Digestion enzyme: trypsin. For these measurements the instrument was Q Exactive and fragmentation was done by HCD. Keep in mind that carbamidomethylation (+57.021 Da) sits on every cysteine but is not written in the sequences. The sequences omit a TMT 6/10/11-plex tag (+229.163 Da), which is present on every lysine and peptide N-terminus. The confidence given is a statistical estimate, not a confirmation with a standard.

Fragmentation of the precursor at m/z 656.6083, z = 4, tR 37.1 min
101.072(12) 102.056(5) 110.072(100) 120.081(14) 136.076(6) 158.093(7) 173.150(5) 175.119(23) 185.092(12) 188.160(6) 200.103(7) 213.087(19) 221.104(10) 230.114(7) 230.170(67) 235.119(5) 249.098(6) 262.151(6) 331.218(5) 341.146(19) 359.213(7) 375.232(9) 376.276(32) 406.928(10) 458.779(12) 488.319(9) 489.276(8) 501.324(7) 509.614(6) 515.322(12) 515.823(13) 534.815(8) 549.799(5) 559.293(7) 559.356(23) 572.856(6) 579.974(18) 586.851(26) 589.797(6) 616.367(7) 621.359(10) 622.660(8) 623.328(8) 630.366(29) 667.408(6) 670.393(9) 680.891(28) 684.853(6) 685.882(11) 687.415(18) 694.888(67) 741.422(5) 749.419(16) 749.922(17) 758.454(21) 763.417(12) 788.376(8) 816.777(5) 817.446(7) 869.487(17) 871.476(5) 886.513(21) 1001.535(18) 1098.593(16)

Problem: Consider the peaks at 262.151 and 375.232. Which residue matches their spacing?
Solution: Peak-to-peak difference 113.081; matches leucine or isoleucine (L/I), residue mass 113.084.

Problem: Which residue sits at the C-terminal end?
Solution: The residue is arginine (R).

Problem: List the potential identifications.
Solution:
- EAEKLE[+14.0157]SEHPDQAQAILSR 0.85

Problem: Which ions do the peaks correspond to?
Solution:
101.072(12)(immonium Q) 102.056(5)(immonium E) 110.072(100)(immonium H) 120.081(14)(?) 136.076(6)(?) 158.093(7)(y1-NH3) 173.150(5)(?) 175.119(23)(y1) 185.092(12)(PD-CO internal) 188.160(6)(?) 200.103(7)(QA internal) 213.087(19)(PD internal) 221.104(10)(?) 230.114(7)(?) 230.170(67)(intact tag) 235.119(5)(HP internal) 249.098(6)(?) 262.151(6)(y2) 331.218(5)(a1) 341.146(19)(PDQ internal) 359.213(7)(b1) 375.232(9)(y3) 376.276(32)(?) 406.928(10)(?) 458.779(12)(b4^2+) 488.319(9)(y4) 489.276(8)(?) 501.324(7)(?) 509.614(6)(?) 515.322(12)(b5^2+) 515.823(13)(b5^2+ isotope) 534.815(8)(?) 549.799(5)(y10^2+) 559.293(7)(b3) 559.356(23)(y5) 572.856(6)(?) 579.974(18)(b11^3+) 586.851(26)(b6^2+) 589.797(6)(?) 616.367(7)(?) 621.359(10)(b7-H2O^2+) 622.660(8)(b12^3+) 623.328(8)(?) 630.366(29)(b7^2+) 667.408(6)(?) 670.393(9)(y6-NH3) 680.891(28)(?) 684.853(6)(?) 685.882(11)(b8-H2O^2+) 687.415(18)(y6) 694.888(67)(b8^2+) 741.422(5)(y7-NH3) 749.419(16)(?) 749.922(17)(?) 758.454(21)(y7) 763.417(12)(b9^2+) 788.376(8)(?) 816.777(5)(?) 817.446(7)(?) 869.487(17)(y8-NH3) 871.476(5)(?) 886.513(21)(y8) 1001.535(18)(y9) 1098.593(16)(y10)

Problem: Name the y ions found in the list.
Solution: y1, y2, y3, y4, y5, y6, y7, y8, y9 and y10.

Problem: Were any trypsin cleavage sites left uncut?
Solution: The missed-cleavage count is 1, with no cut after K4.

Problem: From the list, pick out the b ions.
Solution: b1, b3, b4, b5, b6, b7, b8, b9, b11 and b12.